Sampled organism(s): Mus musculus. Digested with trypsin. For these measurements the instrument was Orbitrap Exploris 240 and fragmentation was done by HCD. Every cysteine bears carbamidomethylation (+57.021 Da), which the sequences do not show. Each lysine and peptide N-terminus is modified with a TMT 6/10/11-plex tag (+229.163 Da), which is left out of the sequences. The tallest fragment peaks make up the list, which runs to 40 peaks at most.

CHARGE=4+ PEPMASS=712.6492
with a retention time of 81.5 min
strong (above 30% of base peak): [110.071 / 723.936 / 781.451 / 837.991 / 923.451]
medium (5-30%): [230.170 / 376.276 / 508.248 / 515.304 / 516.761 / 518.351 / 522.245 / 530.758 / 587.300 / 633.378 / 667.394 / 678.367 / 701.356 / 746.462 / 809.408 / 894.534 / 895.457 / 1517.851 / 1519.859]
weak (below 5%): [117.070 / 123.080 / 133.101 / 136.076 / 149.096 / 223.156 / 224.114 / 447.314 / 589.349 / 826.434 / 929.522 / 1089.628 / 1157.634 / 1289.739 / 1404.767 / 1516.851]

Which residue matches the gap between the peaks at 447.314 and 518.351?
The distance between the peaks is 71.037, which fits the residue mass of alanine (A), 71.037.

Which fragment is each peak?
y1 = 376.28, y2 = 447.31, y3 = 518.35, y4 = 633.38, y5 = 746.46, y9++ = 589.35, y11++ = 667.39, y12++ = 723.94, y13++ = 781.45, y14++ = 837.99, y15++ = 894.53, b3 = 515.30, b4 = 678.37, b5 = 809.41, b6 = 923.45, b7++ = 530.76, b8++ = 587.30, b10++ = 701.36, y8-NH3 = 1089.63, b7-NH3++ = 522.25, a6 = 895.46, imm(H) = 110.07, imm(Y) = 136.08, whole tag = 230.17

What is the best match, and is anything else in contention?
1) VADYMNHLIDIGVAGFRLDAAK (almost certain)

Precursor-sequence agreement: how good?
The calculated m/z comes out at 712.6452, for an error of +5.6 ppm.

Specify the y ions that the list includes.
y1, y2, y3, y4, y5, y9, y11, y12, y13, y14 and y15.